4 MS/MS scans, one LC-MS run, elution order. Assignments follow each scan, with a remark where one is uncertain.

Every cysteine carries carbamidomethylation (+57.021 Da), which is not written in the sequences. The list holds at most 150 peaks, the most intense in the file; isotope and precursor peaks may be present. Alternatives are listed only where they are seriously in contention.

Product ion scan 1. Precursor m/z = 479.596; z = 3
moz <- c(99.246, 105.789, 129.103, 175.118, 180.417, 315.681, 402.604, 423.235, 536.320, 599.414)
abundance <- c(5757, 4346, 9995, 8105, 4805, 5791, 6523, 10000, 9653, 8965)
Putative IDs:
* KKMLELFEQNR at M+1 (confidence 60%)
* anything else (confidence 40%)
Assignments: y1 at 175.12 | b2^2+ at 129.10 | b5^2+ at 315.68

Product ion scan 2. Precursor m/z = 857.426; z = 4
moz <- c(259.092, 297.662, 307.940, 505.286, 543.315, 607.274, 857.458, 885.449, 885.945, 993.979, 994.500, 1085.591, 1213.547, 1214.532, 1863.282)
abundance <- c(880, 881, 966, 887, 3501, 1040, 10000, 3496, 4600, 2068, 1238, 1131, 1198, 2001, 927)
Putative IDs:
* LPHNATTGYEELLSEGGPAEASDGTGALQGGLRR at M+2 (confidence 55%)
* anything else (confidence 45%)
Assignments: y11^2+ at 543.32 | y19^2+ at 885.45 | b11 at 1213.55 | b11^2+ at 607.27 | y19^2+ 13C at 885.95

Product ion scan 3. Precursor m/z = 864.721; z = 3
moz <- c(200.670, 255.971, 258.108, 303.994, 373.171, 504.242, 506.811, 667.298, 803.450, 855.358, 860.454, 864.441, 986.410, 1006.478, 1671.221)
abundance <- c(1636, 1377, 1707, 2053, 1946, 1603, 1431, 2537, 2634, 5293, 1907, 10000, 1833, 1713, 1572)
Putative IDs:
* MTYLVHNFEEGGGVAMGMYNQDK at M+1 (confidence 60%)
* anything else (confidence 40%)
Assignments: y4 at 504.24 | y5 at 667.30 | y7 at 855.36 | y8 at 986.41 | b8 at 1006.48 | y3-NH3 at 373.17

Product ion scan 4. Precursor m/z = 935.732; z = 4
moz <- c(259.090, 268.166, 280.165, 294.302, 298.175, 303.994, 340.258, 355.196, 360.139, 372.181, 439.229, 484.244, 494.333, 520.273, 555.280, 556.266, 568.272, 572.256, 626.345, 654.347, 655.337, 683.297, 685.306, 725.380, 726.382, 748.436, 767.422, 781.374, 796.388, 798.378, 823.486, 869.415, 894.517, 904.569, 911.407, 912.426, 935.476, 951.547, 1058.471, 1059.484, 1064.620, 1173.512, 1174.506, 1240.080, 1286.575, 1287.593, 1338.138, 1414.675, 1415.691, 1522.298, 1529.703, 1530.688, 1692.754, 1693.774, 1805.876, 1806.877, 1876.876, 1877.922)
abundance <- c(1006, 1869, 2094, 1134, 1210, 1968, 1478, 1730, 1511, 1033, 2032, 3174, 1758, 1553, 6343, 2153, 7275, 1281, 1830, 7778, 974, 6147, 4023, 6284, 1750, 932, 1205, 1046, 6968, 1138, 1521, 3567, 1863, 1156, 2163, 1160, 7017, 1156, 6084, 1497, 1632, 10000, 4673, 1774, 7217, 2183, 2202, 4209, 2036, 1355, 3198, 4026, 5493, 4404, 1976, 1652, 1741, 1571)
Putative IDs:
* ILIPGISEAVAPVTEEELALYDKIDFDLDEYTR at M+2 (confidence 99%)
Explained intensity: 53% | Bonds covered: 18 of 32 | Taxon: Felis catus
Assignments: y3 at 439.23 | y4 at 568.27 | y5 at 683.30 | y6 at 796.39 | y7 at 911.41 | y8 at 1058.47 | y9 at 1173.51 | y10 at 1286.58 | y11 at 1414.68 | y12 at 1529.70 | y13 at 1692.75 | y14 at 1805.88 | y15 at 1876.88 | b3 at 340.26 | b5 at 494.33 | b8 at 823.49 | b9 at 894.52 | b11 at 1064.62 | internal EE at 259.09 | internal IPG at 268.17 | internal PVT-H2O at 280.17 | internal PVT at 298.18 | internal PGIS at 355.20 | internal TEE at 360.14 | internal LYDK at 520.27 | y9 13C at 1174.51 | y14 13C at 1806.88

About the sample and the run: Sample source (organism): Felis catus. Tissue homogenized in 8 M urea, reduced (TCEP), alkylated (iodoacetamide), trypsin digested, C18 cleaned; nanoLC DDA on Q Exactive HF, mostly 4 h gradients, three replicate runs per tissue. Sample conditions: material: brain tissue; health: healthy. Proteolysis: trypsin. Fragmentation: HCD; instrument: Q Exactive HF.